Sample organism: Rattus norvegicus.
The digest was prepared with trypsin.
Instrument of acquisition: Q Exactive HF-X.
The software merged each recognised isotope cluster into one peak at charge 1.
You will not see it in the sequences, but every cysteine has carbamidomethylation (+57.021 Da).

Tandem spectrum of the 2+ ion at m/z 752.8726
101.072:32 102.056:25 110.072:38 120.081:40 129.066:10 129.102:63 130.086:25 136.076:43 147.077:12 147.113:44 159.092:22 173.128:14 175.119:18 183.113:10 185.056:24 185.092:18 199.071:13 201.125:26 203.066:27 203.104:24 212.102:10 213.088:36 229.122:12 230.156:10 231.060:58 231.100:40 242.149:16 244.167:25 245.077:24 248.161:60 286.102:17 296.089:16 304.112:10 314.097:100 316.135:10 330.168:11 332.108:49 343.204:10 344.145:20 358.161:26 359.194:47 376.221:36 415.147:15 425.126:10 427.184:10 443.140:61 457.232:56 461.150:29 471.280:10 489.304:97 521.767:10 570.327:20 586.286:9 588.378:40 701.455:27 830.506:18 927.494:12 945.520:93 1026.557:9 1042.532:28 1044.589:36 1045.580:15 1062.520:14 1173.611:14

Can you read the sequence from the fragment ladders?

From precursor m/z 752.8726 and charge 2+, the neutral mass comes to 1503.731 Da.

y ladder from the C-terminus, baseline water + proton = 19.018:
y1 147.113: +128.095 = K
y2 248.161: +101.048 = T
y3 376.221: +128.060 = Q
y4 489.304: +113.083 = L/I
y5 588.378: +99.074 = V
y6 701.455: +113.077 = L/I
y7 830.506: +129.051 = E
y8 945.520: +115.014 = D
y9 1044.589: +99.069 = V
Between the last y ion and the whole peptide (MH+): 460.15 = a gap, not read here

b series, N-terminal residue first, counted from a proton (1.007):
b2 231.060: +230.053 = a gap consistent with D + D
b3 332.108: +101.048 = T
b4 461.150: +129.042 = E

Partial sequence: {230.053}TEVDELVLQTK. L is written for L/I.

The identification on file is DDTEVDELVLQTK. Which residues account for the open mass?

Gap 230.053 -> DD (230.054)
Calculated mass 1503.730 Da; observed 1503.731 Da.

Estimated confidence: 0.99
Assignments:
314.097,b3-H2O
489.304,y4
945.520,y8
129.102,y1-H2O
443.140,b4-H2O
248.161,y2
231.060,b2
457.232,internal VDEL
332.108,b3
359.194,y3-NH3
147.113,y1
588.378,y5
231.100,internal TE
1044.589,y9
213.088,internal TE-H2O
376.221,y3
101.072,immonium Q
461.150,b4
701.455,y6
203.066,a2
358.161,internal DEL
130.086,y1-NH3
102.056,immonium E
245.077,internal DE
203.104,internal TE-CO
344.145,internal EVD
830.506,y7
242.149,internal LQ
330.168,internal TEV
304.112,a3